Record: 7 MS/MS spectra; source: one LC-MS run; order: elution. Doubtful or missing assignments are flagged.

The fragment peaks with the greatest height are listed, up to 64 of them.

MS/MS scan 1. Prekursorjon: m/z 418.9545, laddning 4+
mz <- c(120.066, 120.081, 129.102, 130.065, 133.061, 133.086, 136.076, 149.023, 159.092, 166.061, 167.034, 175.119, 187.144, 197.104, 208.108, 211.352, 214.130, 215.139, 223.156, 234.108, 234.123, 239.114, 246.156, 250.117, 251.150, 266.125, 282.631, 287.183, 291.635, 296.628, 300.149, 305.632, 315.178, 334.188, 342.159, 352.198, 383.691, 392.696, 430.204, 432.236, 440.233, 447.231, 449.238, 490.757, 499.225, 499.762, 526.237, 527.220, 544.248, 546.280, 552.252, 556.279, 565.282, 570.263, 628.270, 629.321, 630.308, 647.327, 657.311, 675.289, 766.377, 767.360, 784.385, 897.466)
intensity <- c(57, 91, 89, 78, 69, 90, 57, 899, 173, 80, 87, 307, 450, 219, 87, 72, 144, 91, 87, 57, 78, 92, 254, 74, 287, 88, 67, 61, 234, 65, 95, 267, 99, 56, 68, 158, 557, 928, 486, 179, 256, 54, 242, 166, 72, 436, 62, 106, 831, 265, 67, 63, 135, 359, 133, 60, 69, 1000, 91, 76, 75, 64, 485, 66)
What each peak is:
159.092	imm(W)
175.119	y1
187.144	int TL-CO
197.104	b2-NH3
208.108	y3-NH3++
214.130	b2
215.139	int TL
223.156	int LH-CO
239.114	int HT
246.156	y2
251.150	int LH
287.183	a3
315.178	b3
334.188	int TLH-H2O
352.198	int TLH
383.691	y6-H2O++
392.696	y6++
430.204	b4
432.236	y3
440.233	y7-H2O++
449.238	y7++
490.757	y8-H2O++
499.762	y8++
526.237	b5-H2O
527.220	b5-NH3
544.248	b5
546.280	y4
556.279	y9-H2O++
565.282	y9++
629.321	y5-H2O
647.327	y5
675.289	b6
766.377	y6-H2O
767.360	y6-NH3
784.385	y6
897.466	y7
Proposed peptides:
1. GRTN[Deamidated]NMTLHTNWAR (fairly confident, 90%)
2. GRTNN[Deamidated]MTLHTNWAR (doubtful, 10%)
Localization is not certain.
Stretches of unproven order: G1-R2

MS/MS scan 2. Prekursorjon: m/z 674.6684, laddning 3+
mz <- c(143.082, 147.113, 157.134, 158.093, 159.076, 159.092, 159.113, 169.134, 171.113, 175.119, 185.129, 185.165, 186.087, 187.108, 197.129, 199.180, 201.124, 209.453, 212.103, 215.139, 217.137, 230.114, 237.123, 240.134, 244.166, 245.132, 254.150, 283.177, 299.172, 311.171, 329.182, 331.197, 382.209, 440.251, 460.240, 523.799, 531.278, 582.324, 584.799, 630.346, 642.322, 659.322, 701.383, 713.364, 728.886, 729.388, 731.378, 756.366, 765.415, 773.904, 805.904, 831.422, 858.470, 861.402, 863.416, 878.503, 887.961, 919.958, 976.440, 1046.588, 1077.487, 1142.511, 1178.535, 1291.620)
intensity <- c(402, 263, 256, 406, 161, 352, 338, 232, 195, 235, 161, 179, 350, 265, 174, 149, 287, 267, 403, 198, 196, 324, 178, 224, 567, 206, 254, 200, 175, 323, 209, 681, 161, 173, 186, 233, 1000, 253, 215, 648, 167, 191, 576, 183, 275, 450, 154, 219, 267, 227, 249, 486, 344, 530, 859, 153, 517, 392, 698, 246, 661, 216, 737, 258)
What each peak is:
143.082	b2
147.113	y1
159.076	int AS
159.113	int SV-CO
171.113	int VA
187.108	int SV
197.129	int LT-H2O
201.124	int SL
212.103	b3-H2O
215.139	int LT
217.137	int LM-CO
230.114	b3
244.166	y2
245.132	int LM
311.171	b4-H2O
329.182	b4
331.197	y3
382.209	b5-H2O
460.240	y4
531.278	y5
582.324	b7-H2O
630.346	y6
701.383	y7
713.364	b8-H2O
731.378	b8
976.440	y9
1077.487	y10
1178.535	y11
1291.620	y12
Proposed peptides:
1. AASVASLMLTTDC[Carbamidomethyl]AVAESPK (confident, 99%)
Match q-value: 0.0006
Stretches of unproven order: A5-M8, D12-C13

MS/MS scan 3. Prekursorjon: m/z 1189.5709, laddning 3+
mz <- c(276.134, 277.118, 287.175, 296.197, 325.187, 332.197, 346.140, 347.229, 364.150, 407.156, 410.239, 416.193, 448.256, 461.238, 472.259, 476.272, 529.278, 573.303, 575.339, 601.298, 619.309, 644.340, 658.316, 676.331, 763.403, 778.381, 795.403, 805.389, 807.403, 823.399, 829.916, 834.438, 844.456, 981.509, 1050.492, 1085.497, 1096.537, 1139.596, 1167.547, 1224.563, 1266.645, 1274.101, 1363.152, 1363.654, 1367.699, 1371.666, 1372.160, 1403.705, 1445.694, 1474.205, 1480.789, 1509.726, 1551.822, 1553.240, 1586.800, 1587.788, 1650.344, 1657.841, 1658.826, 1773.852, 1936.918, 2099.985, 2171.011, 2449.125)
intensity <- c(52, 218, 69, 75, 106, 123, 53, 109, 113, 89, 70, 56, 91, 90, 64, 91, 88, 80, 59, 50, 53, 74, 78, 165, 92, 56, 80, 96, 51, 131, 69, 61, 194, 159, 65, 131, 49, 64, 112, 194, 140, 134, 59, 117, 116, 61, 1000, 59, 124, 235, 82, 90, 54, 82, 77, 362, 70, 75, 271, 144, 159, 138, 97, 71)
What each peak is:
276.134	int AGF
277.118	int FE
296.197	int PVV
332.197	b3
346.140	int FES-H2O
347.229	y3
364.150	int FES
410.239	int PVVN
461.238	b4
476.272	y4
573.303	int PVVNY
575.339	y5
601.298	b6-H2O
619.309	b6
644.340	int PVVNYA
658.316	b7-H2O
676.331	b7
763.403	y7
795.403	a8
805.389	b8-H2O
823.399	b8
829.916	y16++
834.438	y8
981.509	y9
1050.492	y19++
1096.537	y10
1167.547	y21++
1224.563	y22++
1266.645	y12
1274.101	y23++
1363.152	y25-H2O++
1363.654	y25-NH3++
1372.160	y25++
1403.705	y13
1445.694	y26++
1474.205	y27++
1509.726	y28++
1553.240	y29++
1587.788	y15
1658.826	y16
1773.852	y17
1936.918	y18
2099.985	y19
2171.011	y20
Proposed peptides:
1. ALFESAGFPVVNYAYYDAPSHGLN[Deamidated]FAGMVESLK via the M+1 peak (fairly confident, 90%)
Stretches of unproven order: A1-F3, P9-V10, P19-S20, G22-L23, G27-M28, S31-K33

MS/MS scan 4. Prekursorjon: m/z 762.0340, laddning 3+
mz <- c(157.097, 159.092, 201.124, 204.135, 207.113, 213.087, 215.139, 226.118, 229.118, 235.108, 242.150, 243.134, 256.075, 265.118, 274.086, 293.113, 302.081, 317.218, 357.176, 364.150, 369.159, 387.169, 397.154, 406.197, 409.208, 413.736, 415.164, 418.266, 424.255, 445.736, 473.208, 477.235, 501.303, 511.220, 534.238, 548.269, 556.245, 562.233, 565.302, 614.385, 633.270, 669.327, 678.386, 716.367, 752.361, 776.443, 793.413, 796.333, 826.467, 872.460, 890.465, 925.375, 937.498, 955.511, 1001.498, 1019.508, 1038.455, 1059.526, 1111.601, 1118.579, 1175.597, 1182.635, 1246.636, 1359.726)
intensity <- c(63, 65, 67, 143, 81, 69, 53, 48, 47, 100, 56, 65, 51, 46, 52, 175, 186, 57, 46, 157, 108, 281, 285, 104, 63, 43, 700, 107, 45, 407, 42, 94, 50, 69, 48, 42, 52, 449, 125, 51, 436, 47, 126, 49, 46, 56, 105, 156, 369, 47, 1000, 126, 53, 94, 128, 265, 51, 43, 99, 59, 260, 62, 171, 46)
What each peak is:
157.097	int GV
201.124	y4-NH3++
204.135	y2
207.113	int AY-CO
213.087	int PD
215.139	int TL
229.118	int VE
235.108	int AY
242.150	int LAG
243.134	int EL
265.118	int YE-CO
274.086	a3
293.113	int YE
302.081	b3
317.218	y3
357.176	int AGVE
364.150	int AYE
387.169	a4
397.154	b4-H2O
406.197	int YEL
413.736	y8-CH4SO++
415.164	b4
418.266	y4
445.736	y8++
473.208	int PDIM[Oxidation]
477.235	int AYEL
501.303	y5-CH4SO
511.220	int FAYE
534.238	a5
562.233	b5
565.302	y5
614.385	y6-CH4SO
633.270	b6
678.386	y6
793.413	y7
796.333	b7
826.467	y8-CH4SO
872.460	y8-H2O
890.465	y8
925.375	b8
955.511	y9-CH4SO
1001.498	y9-H2O
1019.508	y9
1038.455	b9
1111.601	y11-CH4SO
1118.579	y10
1175.597	y11
1182.635	y12-CH4SO
1246.636	y12
1359.726	y13
Proposed peptides:
1. C[Pyro-carbamidomethyl]GTLFAYELAGVEPDIM[Oxidation]TLGK (leaning, 70%)

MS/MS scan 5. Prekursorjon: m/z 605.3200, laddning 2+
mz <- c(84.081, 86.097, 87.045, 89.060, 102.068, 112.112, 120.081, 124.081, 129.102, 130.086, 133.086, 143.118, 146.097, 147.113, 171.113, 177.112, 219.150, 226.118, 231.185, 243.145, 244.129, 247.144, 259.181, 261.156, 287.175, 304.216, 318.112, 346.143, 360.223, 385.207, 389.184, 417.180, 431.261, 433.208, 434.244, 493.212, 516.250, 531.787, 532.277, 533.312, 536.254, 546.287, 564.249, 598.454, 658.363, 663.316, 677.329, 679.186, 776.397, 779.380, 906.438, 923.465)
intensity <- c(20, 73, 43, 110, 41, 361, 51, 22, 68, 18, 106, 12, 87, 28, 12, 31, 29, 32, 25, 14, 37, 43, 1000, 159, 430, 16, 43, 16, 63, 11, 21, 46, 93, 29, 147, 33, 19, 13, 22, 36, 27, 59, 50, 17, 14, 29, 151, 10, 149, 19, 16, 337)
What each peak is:
84.081	imm(K-NH3)
86.097	imm(L/I)
120.081	imm(F)
129.102	y1-H2O
130.086	y1-NH3
143.118	int AV-CO
146.097	a1
147.113	y1
171.113	int AV
219.150	int FV-CO
243.145	y2-H2O
244.129	y2-NH3
247.144	int FV
259.181	a2
261.156	y2
287.175	b2
318.112	int MDA
346.143	int VMD
360.223	y3
417.180	int VMDA
431.261	y4
434.244	b3
493.212	int FVMD
533.312	b4
546.287	y5
677.329	y6
776.397	y7
779.380	b6
906.438	y8-NH3
923.465	y8
Proposed peptides:
1. [Delta:H(2)C(2)]-FLFVMDAVNK (leaning, 70%)

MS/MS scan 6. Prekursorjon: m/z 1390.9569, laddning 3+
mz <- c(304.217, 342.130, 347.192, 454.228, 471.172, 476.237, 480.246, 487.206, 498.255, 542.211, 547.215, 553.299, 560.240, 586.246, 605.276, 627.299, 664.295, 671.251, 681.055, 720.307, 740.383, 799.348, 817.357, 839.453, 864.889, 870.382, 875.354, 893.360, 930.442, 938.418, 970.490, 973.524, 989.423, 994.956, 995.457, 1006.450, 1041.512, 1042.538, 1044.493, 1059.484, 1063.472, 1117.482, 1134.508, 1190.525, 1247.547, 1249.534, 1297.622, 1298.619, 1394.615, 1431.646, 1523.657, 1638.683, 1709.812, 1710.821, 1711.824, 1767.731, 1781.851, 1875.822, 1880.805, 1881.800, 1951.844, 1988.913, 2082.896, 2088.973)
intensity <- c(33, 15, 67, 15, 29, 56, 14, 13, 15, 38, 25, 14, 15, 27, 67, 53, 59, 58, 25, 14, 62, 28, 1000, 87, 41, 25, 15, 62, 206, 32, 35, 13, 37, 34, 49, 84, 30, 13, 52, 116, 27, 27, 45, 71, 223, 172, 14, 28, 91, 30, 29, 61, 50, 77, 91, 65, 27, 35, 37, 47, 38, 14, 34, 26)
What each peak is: nothing assigned
Proposed peptides: no confident match

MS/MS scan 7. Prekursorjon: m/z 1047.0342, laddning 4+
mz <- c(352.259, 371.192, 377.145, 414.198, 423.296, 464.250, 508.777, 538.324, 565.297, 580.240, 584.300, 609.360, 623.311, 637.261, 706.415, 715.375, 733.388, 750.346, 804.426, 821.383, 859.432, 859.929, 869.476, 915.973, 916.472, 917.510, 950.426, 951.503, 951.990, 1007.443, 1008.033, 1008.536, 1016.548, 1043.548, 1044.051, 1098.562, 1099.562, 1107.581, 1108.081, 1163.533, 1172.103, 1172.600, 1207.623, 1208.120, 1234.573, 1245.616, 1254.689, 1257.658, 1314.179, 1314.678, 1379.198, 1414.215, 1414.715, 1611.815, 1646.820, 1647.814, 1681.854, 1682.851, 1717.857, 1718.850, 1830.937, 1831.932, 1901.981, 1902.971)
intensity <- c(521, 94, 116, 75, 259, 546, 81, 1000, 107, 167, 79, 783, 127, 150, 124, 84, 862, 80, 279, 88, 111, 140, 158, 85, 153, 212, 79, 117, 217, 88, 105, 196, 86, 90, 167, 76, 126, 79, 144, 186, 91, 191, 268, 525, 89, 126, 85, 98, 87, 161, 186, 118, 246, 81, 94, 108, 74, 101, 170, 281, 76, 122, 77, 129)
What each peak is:
352.259	b3
371.192	int LADA
377.145	int FGDG
414.198	int AENV
423.296	b4
464.250	y4
538.324	b5
565.297	y5
580.240	int PYFGD
609.360	b6
637.261	int PYFGDG
706.415	b7
715.375	y7-H2O
733.388	y7
804.426	y8
859.432	y16++
859.929	y16++ M+1
869.476	b8
915.973	y17++
916.472	y17++ M+1
917.510	y9
1008.033	y19++
1008.536	y19++ M+1
1016.548	b9
1043.548	y20++
1044.051	y20++ M+1
1107.581	y21++
1108.081	y21++ M+1
1172.103	y22++
1172.600	y22++ M+1
1207.623	y23++
1208.120	y23++ M+1
1245.616	b12
1254.689	y12
1314.179	y25++
1314.678	y25++ M+1
1414.215	y27++
1414.715	y27++ M+1
1646.820	y15
1647.814	y15 M+1
1682.851	b32-NH3++
1717.857	y16
1718.850	y16 M+1
1830.937	y17
1831.932	y17 M+1
1901.981	y18
1902.971	y18 M+1
Proposed peptides:
1. [Delta:H(2)C(2)]-VLLADAPYFGDGLAENVAEQALAIANDYSHILAPATPYGK (fairly confident, 90%)
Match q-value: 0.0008
Stretches of unproven order: V1-L3, G10-G12, A14-E15, N16-V17, N26-Y28, S29-I31, P34-A35, P37-K40

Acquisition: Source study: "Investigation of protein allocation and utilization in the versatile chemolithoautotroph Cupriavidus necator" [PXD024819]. Taxon: Cupriavidus necator H16. Bead-beating lysis in urea/TEAB, DTT reduction, chloroacetamide alkylation, Lys-C and trypsin digestion, SPE cleanup; nanoLC C18 (50 cm) 90 min gradient on Q Exactive HF, data-dependent top-8 acquisition, label-free. Protease used: trypsin. Instrument = Q Exactive HF; fragmentation = HCD.